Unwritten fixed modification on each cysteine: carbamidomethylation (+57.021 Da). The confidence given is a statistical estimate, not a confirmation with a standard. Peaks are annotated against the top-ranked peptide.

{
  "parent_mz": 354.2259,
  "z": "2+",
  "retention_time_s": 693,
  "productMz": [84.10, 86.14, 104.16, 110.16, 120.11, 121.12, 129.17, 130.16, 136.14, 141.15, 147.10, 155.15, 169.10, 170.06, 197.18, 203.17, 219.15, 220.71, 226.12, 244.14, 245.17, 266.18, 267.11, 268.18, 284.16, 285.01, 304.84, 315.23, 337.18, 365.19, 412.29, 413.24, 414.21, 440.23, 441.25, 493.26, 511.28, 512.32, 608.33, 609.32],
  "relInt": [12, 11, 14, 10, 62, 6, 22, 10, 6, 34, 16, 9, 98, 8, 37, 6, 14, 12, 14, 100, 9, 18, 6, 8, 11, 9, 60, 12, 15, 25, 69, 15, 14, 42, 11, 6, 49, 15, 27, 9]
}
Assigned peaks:
y2: 244.14
a2: 169.10
y6^2+: 304.84
y5: 511.28
y4: 440.23
b2: 197.18
y6: 608.33
b4: 365.19
y1-H2O: 129.17
y1: 147.10
a4: 337.18
y5 M+1: 512.32
y2-H2O: 226.12
y4^2+: 220.71
y4 M+1: 441.25
y6 M+1: 609.32
b3: 268.18
y5-H2O: 493.26
Peptide: VPAPVPK, moderate, 80%; alternatively VPVPAPK, very low, 20%
More than one sequence is compatible with the scan.
Measured neutral mass: 706.437 Da

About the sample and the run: The material is from Homo sapiens. The enzyme used for digestion was trypsin. Fragment spectra were generated by HCD and measured on Orbitrap Fusion Lumos. Fragment masses are of low resolution, good to about 0.5 m/z.